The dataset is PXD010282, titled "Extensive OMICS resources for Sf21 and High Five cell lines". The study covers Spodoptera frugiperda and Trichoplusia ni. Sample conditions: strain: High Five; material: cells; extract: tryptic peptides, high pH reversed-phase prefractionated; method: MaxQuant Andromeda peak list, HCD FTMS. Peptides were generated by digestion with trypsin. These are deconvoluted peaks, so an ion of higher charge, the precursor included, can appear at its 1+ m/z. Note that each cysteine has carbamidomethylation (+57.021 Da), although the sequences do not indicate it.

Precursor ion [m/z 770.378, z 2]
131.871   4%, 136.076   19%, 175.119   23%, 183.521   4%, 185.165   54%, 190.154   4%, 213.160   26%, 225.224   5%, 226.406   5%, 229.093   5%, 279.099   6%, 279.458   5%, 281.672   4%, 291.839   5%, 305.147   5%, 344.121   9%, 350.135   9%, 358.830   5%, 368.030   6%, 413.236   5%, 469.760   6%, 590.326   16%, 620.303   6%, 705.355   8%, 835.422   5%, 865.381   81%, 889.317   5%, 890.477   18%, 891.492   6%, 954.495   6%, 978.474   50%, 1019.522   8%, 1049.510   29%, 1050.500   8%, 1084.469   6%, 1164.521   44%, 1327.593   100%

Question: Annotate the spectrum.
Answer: y1 +R at 175.119, y5 at 590.326, y6 +D at 705.355, y7 +C at 865.381, y8 +L at 978.474, y9 +A at 1049.510, y10 +D at 1164.521, y11 +Y at 1327.593, b2 +LV at 213.160, a2 at 185.165, int. YD at 279.099, int. YDA at 350.135, Imm-Y at 136.076

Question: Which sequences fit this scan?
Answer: LVYDALCDTNISR - 0.99